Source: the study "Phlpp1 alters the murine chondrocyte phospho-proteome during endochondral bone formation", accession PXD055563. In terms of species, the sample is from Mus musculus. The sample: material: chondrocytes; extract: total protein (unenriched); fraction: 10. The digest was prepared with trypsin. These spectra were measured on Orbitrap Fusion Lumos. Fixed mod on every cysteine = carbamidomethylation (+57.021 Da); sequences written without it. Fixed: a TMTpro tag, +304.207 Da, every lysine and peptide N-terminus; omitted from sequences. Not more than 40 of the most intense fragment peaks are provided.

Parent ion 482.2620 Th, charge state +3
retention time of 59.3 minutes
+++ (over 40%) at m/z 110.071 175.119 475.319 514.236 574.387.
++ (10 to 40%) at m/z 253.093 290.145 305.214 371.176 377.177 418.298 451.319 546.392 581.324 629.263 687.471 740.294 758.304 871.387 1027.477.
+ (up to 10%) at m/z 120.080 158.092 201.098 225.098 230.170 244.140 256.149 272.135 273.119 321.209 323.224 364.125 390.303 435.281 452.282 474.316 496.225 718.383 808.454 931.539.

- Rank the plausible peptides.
  LGVIEDHSN[+0.9840]R - firm, 99%

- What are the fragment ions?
  imm. H	110.071
y1-NH3	158.092
y1	175.119
internal HS	225.098
internal DH	253.093
y2-H2O	272.135
y2-NH3	273.119
y2	290.145
intact tag	305.214
y3	377.177
a1	390.303
b1	418.298
b2	475.319
y4-H2O	496.225
y4	514.236
a3	546.392
b3	574.387
y5	629.263
b4	687.471
y6-H2O	740.294
y6	758.304
y7	871.387
b6	931.539
y9	1027.477

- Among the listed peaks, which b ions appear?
  b1, b2, b3, b4 and b6.

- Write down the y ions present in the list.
  y1, y2, y3, y4, y5, y6, y7 and y9.

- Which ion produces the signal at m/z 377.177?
  What appears at m/z 377.177 is y3, namely the last 3 residues (SNR), charge 1+.

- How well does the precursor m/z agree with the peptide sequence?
  m/z calculated: 482.2620. Resulting error: -0.1 ppm.